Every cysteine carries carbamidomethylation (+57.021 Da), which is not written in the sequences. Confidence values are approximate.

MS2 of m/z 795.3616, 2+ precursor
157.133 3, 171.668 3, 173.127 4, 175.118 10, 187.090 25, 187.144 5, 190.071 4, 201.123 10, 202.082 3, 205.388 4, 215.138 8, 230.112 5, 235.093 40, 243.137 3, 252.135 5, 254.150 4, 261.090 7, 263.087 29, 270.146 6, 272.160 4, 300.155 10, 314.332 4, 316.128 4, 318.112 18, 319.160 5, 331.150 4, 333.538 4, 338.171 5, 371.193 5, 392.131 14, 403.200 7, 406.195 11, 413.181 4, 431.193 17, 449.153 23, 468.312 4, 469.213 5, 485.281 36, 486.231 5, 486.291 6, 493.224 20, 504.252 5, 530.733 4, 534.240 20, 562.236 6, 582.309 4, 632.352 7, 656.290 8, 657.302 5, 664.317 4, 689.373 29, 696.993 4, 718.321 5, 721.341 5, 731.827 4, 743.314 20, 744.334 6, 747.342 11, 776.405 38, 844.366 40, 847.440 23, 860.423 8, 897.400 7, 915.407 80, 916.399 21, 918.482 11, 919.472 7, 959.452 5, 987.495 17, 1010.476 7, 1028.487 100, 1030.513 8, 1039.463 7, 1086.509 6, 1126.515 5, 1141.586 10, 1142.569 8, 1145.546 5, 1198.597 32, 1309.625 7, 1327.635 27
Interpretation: MMEGIIATSYSSGDK
How sure: high
Molecular formula: C66H108N16O25S2; Calculated mass: 1588.7113 Da; Precursor error: -1.7 ppm; Protein match: H/ACA ribonucleoprotein complex subunit (LOC104217258, A0A1U7VCI1)
Assigned peaks: y10+ (1028.49), y9+ (915.41), a2+ (235.09), y8+ (844.37), y12+ (1198.60), b2+ (263.09), y13+ (1327.64), b4+ (449.15), y5+ (493.22), a5+ (534.24), y7+ (743.31), MEG internal (318.11), MEGI internal (431.19), b3+ (392.13), y4+ (406.20), y11+ (1141.59), EGI internal (300.16), y6+ (656.29), y10-H2O+ (1010.48), y9-H2O+ (897.40), y13-H2O+ (1309.63), ME internal (261.09), b5+ (562.24), y14-NH3++ (721.34), b6-H2O+ (657.30), y3+ (319.16), y13++ (664.32)

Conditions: The sample was taken from Nicotiana benthamiana. Sample conditions: material: leaf. Protein digestion was performed with trypsin. Tandem mass spectra were obtained on Q Exactive by means of HCD fragmentation.